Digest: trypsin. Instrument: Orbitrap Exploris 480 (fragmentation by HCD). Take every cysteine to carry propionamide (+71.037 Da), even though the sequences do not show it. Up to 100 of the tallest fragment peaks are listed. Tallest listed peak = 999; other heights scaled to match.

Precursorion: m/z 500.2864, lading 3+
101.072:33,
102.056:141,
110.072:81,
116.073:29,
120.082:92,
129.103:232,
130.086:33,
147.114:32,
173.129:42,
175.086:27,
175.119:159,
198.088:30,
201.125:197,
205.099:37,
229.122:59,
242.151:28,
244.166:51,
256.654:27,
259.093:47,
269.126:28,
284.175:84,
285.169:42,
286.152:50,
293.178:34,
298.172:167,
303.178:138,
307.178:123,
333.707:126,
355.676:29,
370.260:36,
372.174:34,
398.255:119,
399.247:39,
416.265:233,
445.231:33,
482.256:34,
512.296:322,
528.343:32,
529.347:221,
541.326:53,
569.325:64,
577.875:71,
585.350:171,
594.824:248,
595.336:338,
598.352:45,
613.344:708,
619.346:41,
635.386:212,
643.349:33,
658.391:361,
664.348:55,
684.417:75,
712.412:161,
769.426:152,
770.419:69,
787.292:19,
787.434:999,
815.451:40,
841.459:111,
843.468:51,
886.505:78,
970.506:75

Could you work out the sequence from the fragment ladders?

At charge 3+, a precursor m/z of 500.2864 gives a neutral mass of 1497.837 Da.

The y series is read from the C-terminus and starts from water plus a proton (19.018):
y1 175.119: +156.101 = R
y2 303.178: +128.059 = Q
y3 416.265: +113.087 = L/I
y4 529.347: +113.082 = L/I
y5 658.391: +129.044 = E
y6 787.434: +129.043 = E
y7 886.505: +99.071 = V
How far from the last y ion to MH+? 612.34 = an unresolved gap

Starting from a proton (1.007), the b series reads from the N-terminus:
b ion 285.169: +284.162 = a gap consistent with Q + R
b ion 398.255: +113.086 = L/I
b ion 512.296: +114.041 = N
b ion 613.344: +101.048 = T
b ion 712.412: +99.068 = V
b ion 841.459: +129.047 = E
b ion 970.506: +129.047 = E

From these steps alone: [284.162 Da]LNTVEELLQR. L stands for leucine or isoleucine, which have the same mass.

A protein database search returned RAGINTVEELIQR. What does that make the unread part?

- RAG: calculated 284.160, observed 284.162
Its calculated mass is 1497.826 Da, and the precursor gives 1497.837.

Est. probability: 0.99
Matched peaks: {"101.072": "Q immonium", "102.056": "E immonium", "173.129": "int(TV-CO)", "175.119": "y1", "201.125": "int(TV)", "229.122": "int(VE)", "242.151": "int(IQ)", "256.654": "b5++", "259.093": "int(EE)", "285.169": "b3", "286.152": "y2-NH3", "298.172": "b6-H2O++", "303.178": "y2", "307.178": "b6++", "370.260": "a4", "398.255": "b4", "416.265": "y3", "512.296": "b5", "529.347": "y4", "585.350": "a6", "595.336": "b6-H2O", "613.344": "b6", "658.391": "y5", "684.417": "a7", "712.412": "b7", "769.426": "y6-H2O", "770.419": "y6-NH3", "787.434": "y6", "841.459": "b8", "886.505": "y7", "970.506": "b9"}